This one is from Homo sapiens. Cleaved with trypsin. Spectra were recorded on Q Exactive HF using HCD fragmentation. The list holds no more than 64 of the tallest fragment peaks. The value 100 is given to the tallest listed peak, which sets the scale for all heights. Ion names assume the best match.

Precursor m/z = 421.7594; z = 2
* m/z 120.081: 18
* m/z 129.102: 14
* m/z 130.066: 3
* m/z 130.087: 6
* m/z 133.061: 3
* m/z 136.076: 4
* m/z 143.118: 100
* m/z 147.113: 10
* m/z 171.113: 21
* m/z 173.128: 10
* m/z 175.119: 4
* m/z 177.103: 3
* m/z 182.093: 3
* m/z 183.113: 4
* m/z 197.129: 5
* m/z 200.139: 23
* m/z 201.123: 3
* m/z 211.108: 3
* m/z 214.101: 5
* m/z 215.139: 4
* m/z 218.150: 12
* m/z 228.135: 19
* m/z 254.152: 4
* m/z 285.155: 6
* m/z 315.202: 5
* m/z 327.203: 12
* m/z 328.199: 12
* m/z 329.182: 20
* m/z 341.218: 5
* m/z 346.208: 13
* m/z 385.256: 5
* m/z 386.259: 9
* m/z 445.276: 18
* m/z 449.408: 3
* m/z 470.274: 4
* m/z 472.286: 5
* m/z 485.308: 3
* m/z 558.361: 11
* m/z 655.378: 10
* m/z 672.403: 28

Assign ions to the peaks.
147.113 [y1], 218.150 [y2], 346.208 [y3], 445.276 [y4], 558.361 [y5], 672.403 [y6], 171.113 [b2], 285.155 [b3], 129.102 [y1-18], 130.087 [y1-17], 200.139 [y2-18], 201.123 [y2-17], 328.199 [y3-18], 329.182 [y3-17], 655.378 [y6-17], 143.118 [a2], 228.135 [IN internal], 327.203 [NLV internal], 341.218 [INL internal]

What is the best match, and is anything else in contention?
GINLVQAK, 0.99

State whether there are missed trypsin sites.
Zero.